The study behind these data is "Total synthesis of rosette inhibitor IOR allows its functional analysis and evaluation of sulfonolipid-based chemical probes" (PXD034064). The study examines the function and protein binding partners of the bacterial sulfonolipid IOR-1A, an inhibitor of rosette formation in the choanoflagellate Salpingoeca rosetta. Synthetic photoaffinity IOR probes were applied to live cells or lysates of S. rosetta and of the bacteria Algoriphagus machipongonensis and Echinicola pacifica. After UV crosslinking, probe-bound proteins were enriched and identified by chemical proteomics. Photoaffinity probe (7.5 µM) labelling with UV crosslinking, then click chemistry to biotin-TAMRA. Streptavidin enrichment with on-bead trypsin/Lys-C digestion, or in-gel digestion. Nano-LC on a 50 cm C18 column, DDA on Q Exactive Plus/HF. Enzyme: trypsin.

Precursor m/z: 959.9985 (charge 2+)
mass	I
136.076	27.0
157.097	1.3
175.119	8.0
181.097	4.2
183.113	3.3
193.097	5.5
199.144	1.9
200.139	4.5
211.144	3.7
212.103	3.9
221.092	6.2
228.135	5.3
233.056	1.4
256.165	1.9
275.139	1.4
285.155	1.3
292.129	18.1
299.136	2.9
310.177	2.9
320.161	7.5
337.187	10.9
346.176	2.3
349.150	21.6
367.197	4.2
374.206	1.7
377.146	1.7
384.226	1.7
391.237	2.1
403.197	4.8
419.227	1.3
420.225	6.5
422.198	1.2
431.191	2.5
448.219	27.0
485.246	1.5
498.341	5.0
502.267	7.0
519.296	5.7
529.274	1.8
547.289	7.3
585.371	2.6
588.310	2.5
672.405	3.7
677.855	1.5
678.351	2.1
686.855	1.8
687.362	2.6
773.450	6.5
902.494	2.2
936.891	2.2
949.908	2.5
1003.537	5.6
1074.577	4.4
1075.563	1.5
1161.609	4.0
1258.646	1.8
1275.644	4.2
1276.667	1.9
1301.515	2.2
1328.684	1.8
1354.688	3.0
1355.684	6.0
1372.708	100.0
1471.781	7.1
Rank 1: VGYQVPNSATETSSPIIR
Probability correct: 99%
PTMs: none; Chemical formula: C83H135N23O29; Calculated monoisotopic mass: 1917.9796 Da; Explained intensity: 83%; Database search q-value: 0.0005; Protein: Long-chain-fatty-acid--CoA ligase (PTSG_06958, F2UFA8); Organism: Salpingoeca rosetta; Order not shown by the fragments: V1-G2, P15-I17
Peak annotations:
175.119 → y1 +R
498.341 → y4 +PII
585.371 → y5 +S
672.405 → y6 +S
773.450 → y7 +T
902.494 → y8 +E
1003.537 → y9 +T
502.267 → y9(2+)
1074.577 → y10 +A
1161.609 → y11 +S
1275.644 → y12 +N
1372.708 → y13 +P
686.855 → y13(2+)
1471.781 → y14 +V
157.097 → b2 +VG
320.161 → b3 +Y
448.219 → b4 +Q
547.289 → b5 +V
1354.688 → y13-18
1355.684 → y13-17
677.855 → y13-18(2+)
678.351 → y13-17(2+)
431.191 → b4-17
529.274 → b5-18
420.225 → a4
519.296 → a5
193.097 → int(GY-28)
200.139 → int(QV-28)
211.144 → int(PI)
212.103 → int(PN)
221.092 → int(GY)
228.135 → int(QV)
292.129 → int(YQ)
299.136 → int(PNS)
349.150 → int(GYQ)
136.076 → imm. Y
687.362 → y13(2+) M+1